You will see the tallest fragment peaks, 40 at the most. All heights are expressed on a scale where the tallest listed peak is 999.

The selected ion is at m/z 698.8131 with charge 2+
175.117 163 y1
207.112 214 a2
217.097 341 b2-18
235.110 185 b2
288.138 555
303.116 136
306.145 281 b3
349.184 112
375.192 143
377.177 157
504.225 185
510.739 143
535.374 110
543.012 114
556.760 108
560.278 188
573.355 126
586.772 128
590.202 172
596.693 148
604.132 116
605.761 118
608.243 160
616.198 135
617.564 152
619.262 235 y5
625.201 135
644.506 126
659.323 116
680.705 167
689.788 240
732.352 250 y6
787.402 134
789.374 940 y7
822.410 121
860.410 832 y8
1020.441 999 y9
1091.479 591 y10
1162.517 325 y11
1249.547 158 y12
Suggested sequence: FSAAC(+57.02)AGLDEAER
Probability correct: 99%
Other contenders: none found
Modified residues: carbamidomethylation on C5 | Formula: C57H89N17O22S | Calculated mass: 1395.6089 Da | Share of listed intensity explained: 56% | Cleavages seen: 9 of 12 | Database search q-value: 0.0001 | Order not fixed by the main ion series: D9-E12

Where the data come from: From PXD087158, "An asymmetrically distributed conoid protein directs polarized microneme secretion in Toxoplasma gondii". Sample: Toxoplasma gondii ME49. Proximity-labelling proteomics in Toxoplasma gondii to map protein neighbourhoods of the inner conoid. CF5-TurboID samples were compared with cytosolic TurboID controls, and N- and C-terminal ICAT TurboID fusions were compared with matching controls, with two to three biological replicates each. Experimental condition: extract: streptavidin enrichment of biotinylated proteins, in-gel tryptic digest. Proteins were subjected to digestion with trypsin.